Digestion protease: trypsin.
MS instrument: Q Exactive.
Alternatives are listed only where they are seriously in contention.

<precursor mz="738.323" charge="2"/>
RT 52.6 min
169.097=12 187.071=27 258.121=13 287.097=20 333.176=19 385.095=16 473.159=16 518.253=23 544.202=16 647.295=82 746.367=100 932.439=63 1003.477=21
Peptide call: ADNGDAWVEANGEK
Estimated confidence: 0.99
Elemental formula: C61H90N18O25; Monoisotopic mass: 1474.6325 Da; Backbone bonds with an ion: 7 of 13; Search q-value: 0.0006; Residues whose order the peaks leave open: A1-D2, N3-D5, A10-N11, G12-K14
Ions assigned: 187.071 (b2); 258.121 (internal-AW); 287.097 (internal-DNG); 333.176 (y3); 473.159 (b5); 518.253 (y5); 544.202 (b6); 647.295 (y6); 746.367 (y7); 932.439 (y8); 1003.477 (y9)